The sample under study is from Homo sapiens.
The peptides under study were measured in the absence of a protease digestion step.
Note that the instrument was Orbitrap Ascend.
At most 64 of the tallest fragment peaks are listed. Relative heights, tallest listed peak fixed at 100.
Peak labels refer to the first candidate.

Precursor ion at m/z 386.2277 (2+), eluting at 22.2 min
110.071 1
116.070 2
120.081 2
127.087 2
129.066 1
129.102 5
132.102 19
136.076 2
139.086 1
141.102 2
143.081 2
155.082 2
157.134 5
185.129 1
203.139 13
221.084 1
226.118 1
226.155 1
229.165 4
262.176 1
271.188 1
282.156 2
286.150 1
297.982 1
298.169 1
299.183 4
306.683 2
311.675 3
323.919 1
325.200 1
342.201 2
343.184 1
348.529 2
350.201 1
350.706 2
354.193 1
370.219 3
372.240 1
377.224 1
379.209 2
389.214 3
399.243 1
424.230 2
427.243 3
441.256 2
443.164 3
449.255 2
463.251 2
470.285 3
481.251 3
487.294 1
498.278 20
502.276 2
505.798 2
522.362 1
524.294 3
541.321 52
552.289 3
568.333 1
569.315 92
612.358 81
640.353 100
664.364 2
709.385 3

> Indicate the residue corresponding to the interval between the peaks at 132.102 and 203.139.
They sit 71.037 apart, and that matches alanine (A) (residue mass 71.037).

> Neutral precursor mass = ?
The expression (m/z − 1.00728) × 2 evaluates to 770.441 Da.

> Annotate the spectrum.
132.10 -> y1 +I, 203.14 -> y2 +A, 350.71 -> y8++, 143.08 -> b2 +AA, 299.18 -> b3 +R, 370.22 -> b4 +A, 441.26 -> b5 +A, 498.28 -> b6 +G, 569.32 -> b7 +A, 640.35 -> b8 +A, 185.13 -> y2-H2O, 282.16 -> b3-NH3, 424.23 -> b5-NH3, 481.25 -> b6-NH3, 552.29 -> b7-NH3, 311.68 -> b8-H2O++, 271.19 -> a3, 470.29 -> a6, 541.32 -> a7, 612.36 -> a8, 377.22 -> p-H2O++, 129.07 -> int. AG

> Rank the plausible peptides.
1. AARAAGAAI 99%

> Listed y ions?
y1, y2 and y8.

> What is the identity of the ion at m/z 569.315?
The peak at m/z 569.315 is b7: the first 7 residues (AARAAGA), charge 1+.

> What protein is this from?
POZ-, AT hook-, and zinc finger-containing protein 1 (PATZ1, Q9HBE1), residues 212 to 220.